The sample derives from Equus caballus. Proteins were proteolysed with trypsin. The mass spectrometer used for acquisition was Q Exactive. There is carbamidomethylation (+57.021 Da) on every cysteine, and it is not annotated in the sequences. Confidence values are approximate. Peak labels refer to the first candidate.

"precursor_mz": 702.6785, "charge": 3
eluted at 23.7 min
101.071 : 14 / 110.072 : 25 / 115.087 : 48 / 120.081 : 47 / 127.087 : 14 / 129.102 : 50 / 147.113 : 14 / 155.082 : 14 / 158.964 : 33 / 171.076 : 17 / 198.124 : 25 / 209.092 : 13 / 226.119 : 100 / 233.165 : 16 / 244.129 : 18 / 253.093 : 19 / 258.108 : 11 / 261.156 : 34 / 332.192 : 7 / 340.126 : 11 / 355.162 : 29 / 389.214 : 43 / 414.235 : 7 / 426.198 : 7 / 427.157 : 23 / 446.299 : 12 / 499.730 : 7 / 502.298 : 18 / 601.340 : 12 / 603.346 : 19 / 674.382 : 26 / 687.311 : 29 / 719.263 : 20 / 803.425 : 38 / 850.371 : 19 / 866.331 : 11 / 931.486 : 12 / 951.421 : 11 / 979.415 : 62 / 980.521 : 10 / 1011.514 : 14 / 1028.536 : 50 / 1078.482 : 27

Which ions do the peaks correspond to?
mz,ion
101.071,immonium Q
110.072,immonium H
120.081,immonium F
129.102,y_1-H2O+
147.113,y_1+
198.124,int. PQ-CO
226.119,int. PQ
233.165,a_2+
244.129,y_2-NH3+
253.093,int. HD
258.108,int. QE
332.192,y_3+
340.126,int. SHD
355.162,int. PQE
389.214,y_4+
426.198,int. PQEA
427.157,int. SSHD
502.298,y_5+
603.346,y_6+
674.382,y_7+
687.311,b_6+
803.425,y_8+
850.371,b_7+
931.486,y_9+
951.421,a_8+
979.415,b_8+
1011.514,y_10-NH3+
1028.536,y_10+
1078.482,b_9+

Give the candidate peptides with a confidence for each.
LFSSHDYEVPQEATLGANK, probability 0.99

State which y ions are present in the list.
y1, y3, y4, y5, y6, y7, y8, y9 and y10.

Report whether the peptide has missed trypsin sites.
Zero missed sites.

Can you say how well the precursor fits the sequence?
theoretical_mz=702.6761; error=+3.4 ppm.

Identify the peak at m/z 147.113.
m/z 147.113 is due to y_1+, that is, the last residue (K), charge 1+.